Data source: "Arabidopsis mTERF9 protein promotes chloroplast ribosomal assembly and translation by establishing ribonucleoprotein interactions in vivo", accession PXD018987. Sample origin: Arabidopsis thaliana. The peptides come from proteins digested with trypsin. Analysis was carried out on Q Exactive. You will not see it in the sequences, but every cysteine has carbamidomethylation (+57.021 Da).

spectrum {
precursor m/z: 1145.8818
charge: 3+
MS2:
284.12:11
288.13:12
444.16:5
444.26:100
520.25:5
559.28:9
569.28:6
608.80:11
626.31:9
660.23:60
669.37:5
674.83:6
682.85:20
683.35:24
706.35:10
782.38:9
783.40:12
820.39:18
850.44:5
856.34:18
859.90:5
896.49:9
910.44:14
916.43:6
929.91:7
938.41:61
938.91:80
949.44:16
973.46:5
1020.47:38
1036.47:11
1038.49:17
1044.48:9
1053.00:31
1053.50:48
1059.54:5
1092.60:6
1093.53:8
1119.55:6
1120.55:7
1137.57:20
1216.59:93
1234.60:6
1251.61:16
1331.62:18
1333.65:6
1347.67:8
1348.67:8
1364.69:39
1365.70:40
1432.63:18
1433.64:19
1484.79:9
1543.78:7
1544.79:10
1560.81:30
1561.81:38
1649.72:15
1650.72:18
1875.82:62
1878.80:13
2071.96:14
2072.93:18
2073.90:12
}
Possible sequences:
1. GTFYGKGAQQVNLPVPEGCTDPVAENFDPTAR (confidence 99%)
Modified residues: only the fixed ones | Formula: C150H227N41O50S | Bonds covered: 17 of 31 | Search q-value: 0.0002 | Source protein: Ribulose bisphosphate carboxylase/oxygenase activase, chloroplastic (RCA, P10896) | Taxon: Arabidopsis thaliana | Residues whose order the peaks leave open: G1-A8, P14-V15, P16-E17, G18-T20, P29-R32
Assignments: internal PEG = 284.12, b3-18 = 288.13, internal PEGC = 444.16, y4 = 444.26, y5 = 559.28, b11^2+ = 569.28, y11^2+ = 608.80, b12^2+ = 626.31, internal PEGCTD = 660.23, b13^2+ = 682.85, b13^2+ isotope = 683.35, y6 = 706.35, b8 = 782.38, y7 = 820.39, b9 = 910.44, y17-17^2+ = 929.91, y17^2+ = 938.41, y17^2+ isotope = 938.91, y8 = 949.44, y9 = 1020.47, y19^2+ = 1036.47, b10 = 1038.49, b20-17^2+ = 1044.48, b20^2+ = 1053.00, b20^2+ isotope = 1053.50, y10 = 1119.55, b11-17 = 1120.55, b11 = 1137.57, y11 = 1216.59, b12 = 1251.61, y12 = 1331.62, b13-17 = 1347.67, b13-17 isotope = 1348.67, b13 = 1364.69, b13 isotope = 1365.70, b15-17 = 1543.78, b15-17 isotope = 1544.79, b15 = 1560.81, b15 isotope = 1561.81, y15 = 1649.72, y15 isotope = 1650.72, y17 = 1875.82, y19 = 2071.96